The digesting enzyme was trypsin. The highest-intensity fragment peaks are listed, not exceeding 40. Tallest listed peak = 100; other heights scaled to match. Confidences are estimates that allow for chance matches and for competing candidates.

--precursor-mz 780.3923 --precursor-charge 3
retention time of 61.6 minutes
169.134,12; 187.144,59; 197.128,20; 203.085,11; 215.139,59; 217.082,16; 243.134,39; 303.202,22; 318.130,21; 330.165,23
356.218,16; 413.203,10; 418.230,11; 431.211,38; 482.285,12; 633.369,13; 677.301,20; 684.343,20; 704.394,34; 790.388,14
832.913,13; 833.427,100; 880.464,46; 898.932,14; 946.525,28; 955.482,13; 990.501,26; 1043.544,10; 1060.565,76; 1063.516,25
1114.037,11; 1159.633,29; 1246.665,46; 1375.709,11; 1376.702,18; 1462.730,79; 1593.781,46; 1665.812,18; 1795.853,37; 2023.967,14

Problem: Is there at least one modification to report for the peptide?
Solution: No, none.

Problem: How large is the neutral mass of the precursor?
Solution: By the relation M = (m/z − 1.00728) × 3, M is 2338.155 Da.

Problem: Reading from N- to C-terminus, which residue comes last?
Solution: K, lysine.

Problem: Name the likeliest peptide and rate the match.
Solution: ITTDLMAMSESVNIEASKDGVK - fairly confident, 90%

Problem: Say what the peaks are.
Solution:
- y3, 303.202
- y4, 418.230
- y7, 704.394
- y9, 946.525
- y10, 1060.565
- y11, 1159.633
- y12, 1246.665
- y13, 1375.709
- y14, 1462.730
- y15, 1593.781
- y16 2+, 832.913
- y17, 1795.853
- y19, 2023.967
- b2, 215.139
- b4, 431.211
- y10-NH3, 1043.544
- b2-H2O, 197.128
- b4-H2O, 413.203
- a2, 187.144
- MA internal, 203.085
- TD internal, 217.082
- IE internal, 243.134
- TTD internal, 318.130
- TDL internal, 330.165
- y13 13C, 1376.702

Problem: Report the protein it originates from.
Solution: DNA sliding clamp PCNA (SMACR_04881, A0A8S8ZZH9), residues 147 to 168.

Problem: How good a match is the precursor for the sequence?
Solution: That is an error of +6.6 ppm, since the calculated m/z is 780.3871.